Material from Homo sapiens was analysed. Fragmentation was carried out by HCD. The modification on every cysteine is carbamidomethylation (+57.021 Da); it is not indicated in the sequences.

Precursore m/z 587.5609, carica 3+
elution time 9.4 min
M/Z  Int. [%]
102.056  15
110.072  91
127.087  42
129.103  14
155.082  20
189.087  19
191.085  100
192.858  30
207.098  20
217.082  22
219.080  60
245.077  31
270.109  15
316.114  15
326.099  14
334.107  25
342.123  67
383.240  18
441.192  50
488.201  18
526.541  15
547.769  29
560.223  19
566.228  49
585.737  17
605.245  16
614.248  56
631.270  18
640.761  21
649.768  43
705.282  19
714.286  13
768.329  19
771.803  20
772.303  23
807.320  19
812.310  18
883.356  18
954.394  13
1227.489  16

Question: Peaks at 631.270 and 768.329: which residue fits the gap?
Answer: The match is histidine (H): gap 137.059, residue mass 137.059.

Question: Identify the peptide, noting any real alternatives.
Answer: M(ox)ADEAGSEADHEGTHST [99%]

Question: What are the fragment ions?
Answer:
y1-H2O	102.056
H immonium	110.072
b2-CH4SO	155.082
y2-H2O	189.087
a2	191.085
y2	207.098
int. SE	217.082
b2	219.080
int. DE	245.077
b3-CH4SO	270.109
int. ADE	316.114
b3	334.107
prec-CH4SO+++	566.228
y11++	585.737
y12-H2O++	605.245
y12++	614.248
y6	631.270
y13-H2O++	640.761
y13++	649.768
y14-H2O++	705.282
y14++	714.286
y7	768.329
y15++	771.803
y15++ M+1	772.303
y16++	807.320
b16-H2O++	812.310
y8	883.356
y9	954.394
y12	1227.489

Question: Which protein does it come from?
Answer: Fibrinogen alpha chain (FGA, P02671), residues 603 to 619.

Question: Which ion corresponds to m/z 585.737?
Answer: It is y11++ at m/z 585.737: the last 11 residues (SEADHEGTHST), charge 2+.

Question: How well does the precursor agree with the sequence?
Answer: The calculated m/z equals 587.5603; accordingly, the error equals +1.0 ppm.